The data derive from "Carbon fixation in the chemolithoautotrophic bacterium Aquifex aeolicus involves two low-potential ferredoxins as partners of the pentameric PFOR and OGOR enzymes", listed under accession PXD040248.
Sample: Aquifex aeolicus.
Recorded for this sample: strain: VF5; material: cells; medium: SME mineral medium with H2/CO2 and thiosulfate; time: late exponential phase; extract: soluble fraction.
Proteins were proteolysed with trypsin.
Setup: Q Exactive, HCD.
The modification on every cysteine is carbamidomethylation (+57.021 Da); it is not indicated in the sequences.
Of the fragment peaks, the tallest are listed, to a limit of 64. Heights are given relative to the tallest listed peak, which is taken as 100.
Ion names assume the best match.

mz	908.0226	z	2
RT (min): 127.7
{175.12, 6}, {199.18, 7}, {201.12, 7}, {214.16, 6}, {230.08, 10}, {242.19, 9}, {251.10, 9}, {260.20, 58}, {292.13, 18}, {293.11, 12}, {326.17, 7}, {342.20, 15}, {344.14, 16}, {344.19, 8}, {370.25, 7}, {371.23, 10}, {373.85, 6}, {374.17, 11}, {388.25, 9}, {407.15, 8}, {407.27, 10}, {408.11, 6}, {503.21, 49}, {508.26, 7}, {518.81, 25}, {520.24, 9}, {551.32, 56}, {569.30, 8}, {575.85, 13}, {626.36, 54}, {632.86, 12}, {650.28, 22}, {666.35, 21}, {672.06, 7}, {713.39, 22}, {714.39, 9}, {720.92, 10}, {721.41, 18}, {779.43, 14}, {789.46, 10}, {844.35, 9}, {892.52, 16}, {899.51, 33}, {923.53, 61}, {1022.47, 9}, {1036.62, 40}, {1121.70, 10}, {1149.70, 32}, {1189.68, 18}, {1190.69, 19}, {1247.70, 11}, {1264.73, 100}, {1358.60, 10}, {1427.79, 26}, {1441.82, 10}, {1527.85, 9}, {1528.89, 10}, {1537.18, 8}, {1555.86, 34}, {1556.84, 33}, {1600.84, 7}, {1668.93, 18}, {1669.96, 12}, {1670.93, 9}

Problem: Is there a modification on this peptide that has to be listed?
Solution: The answer is no.

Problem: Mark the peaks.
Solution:
242.19 → y2-H2O
260.20 → y2
292.13 → int YQ
342.20 → int LLD
370.25 → y3-H2O
371.23 → y3-NH3
388.25 → y3
407.15 → int DYQ
518.81 → b9²⁺
520.24 → int LDYQ
551.32 → y4
626.36 → b5
632.86 → b11²⁺
666.35 → y5
713.39 → b6
779.43 → y6
892.52 → y7
899.51 → parent-NH3²⁺
923.53 → b8
1036.62 → b9
1121.70 → a10
1149.70 → b10
1189.68 → y10
1190.69 → y10+i
1247.70 → b11-NH3
1264.73 → b11
1427.79 → b12
1527.85 → y13-H2O
1555.86 → b13
1668.93 → b14

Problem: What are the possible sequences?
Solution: RLQIDSPILLDYQLK
Match probability: 99%

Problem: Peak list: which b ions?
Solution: b5, b6, b8, b9, b10, b11, b12, b13 and b14.

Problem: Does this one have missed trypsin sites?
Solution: Count: 1. Location: after R1.

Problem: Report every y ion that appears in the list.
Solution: y2, y3, y4, y5, y6, y7 and y10.